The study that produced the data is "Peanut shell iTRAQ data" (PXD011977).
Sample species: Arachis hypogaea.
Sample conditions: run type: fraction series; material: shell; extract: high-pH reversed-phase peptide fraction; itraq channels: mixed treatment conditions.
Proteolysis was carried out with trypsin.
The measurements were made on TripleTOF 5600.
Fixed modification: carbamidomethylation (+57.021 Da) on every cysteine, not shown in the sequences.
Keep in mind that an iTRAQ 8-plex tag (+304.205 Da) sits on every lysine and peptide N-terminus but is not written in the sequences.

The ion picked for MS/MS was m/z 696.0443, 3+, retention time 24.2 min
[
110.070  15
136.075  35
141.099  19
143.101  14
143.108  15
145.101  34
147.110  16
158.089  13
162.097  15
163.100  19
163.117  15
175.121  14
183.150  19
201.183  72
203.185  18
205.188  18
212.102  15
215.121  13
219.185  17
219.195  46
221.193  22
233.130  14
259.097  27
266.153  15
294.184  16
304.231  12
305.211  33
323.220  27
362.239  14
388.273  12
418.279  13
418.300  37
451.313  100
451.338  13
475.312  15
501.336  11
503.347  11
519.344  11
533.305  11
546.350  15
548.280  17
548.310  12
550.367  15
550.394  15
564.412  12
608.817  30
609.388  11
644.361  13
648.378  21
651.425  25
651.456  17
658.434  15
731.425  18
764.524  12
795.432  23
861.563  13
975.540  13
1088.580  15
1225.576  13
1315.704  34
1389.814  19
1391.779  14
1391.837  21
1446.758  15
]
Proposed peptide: ITEM[+15.9949]VSEDPLTVK
How sure: 99%
Modified residues: oxidation on M4
Precursor error: -18.1 ppm
Bond coverage: 9 of 12
Observed mass: 2085.111 Da
Order taken from the database: V5-D8
Explained peaks: 451.31 [y1] | 418.30 [b1] | 305.21 [cleaved tag] | 651.43 [y3] | 795.43 [b4] | 648.38 [b3] | 731.43 [b4-CH4SO] | 550.39 [y2] | 861.56 [y5] | 1225.58 [b8] | 764.52 [y4] | 501.34 [b2-H2O] | 519.34 [b2]